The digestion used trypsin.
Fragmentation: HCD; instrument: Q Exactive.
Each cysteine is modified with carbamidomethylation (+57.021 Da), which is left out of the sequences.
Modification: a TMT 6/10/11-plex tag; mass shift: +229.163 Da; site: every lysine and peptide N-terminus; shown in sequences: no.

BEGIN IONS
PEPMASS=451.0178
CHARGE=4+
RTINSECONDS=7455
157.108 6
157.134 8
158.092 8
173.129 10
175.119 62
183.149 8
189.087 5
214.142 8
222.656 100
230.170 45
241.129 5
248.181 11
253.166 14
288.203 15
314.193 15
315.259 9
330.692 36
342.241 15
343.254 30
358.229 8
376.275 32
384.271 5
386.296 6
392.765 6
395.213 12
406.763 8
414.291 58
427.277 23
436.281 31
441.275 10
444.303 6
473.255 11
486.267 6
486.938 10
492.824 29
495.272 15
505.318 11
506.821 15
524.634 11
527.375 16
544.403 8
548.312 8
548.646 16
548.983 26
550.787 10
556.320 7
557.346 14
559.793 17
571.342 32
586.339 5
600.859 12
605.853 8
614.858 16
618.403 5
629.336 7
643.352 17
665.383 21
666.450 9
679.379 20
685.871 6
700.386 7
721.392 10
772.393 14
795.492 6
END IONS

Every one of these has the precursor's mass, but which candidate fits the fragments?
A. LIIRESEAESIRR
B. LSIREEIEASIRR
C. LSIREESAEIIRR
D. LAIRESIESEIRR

LAIRESIESEIRR, option D.

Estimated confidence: 99%
Peak identities: [(157.11, "y1-H2O"), (158.09, "y1-NH3"), (175.12, "y1"), (214.14, "y3-NH3^2+"), (222.66, "y3^2+"), (230.17, "whole tag"), (314.19, "y2-NH3"), (315.26, "a1"), (330.69, "y5^2+"), (342.24, "b4^2+"), (343.25, "b1"), (386.30, "a2"), (395.21, "y6^2+"), (406.76, "b5^2+"), (414.29, "b2"), (427.28, "y3-NH3"), (441.28, "b6-H2O^2+"), (444.30, "y3"), (486.27, "y8-H2O^2+"), (486.94, "y12^3+"), (495.27, "y8^2+"), (506.82, "b7^2+"), (527.38, "b3"), (550.79, "y9-H2O^2+"), (556.32, "y4-NH3"), (559.79, "y9^2+"), (571.34, "b8^2+"), (605.85, "b9-H2O^2+"), (614.86, "b9^2+"), (629.34, "y10-NH3^2+"), (643.35, "y5-NH3"), (666.45, "b4-NH3"), (679.38, "b10^2+"), (685.87, "y11-NH3^2+"), (721.39, "y12-NH3^2+"), (772.39, "y6-NH3"), (795.49, "b5-NH3")]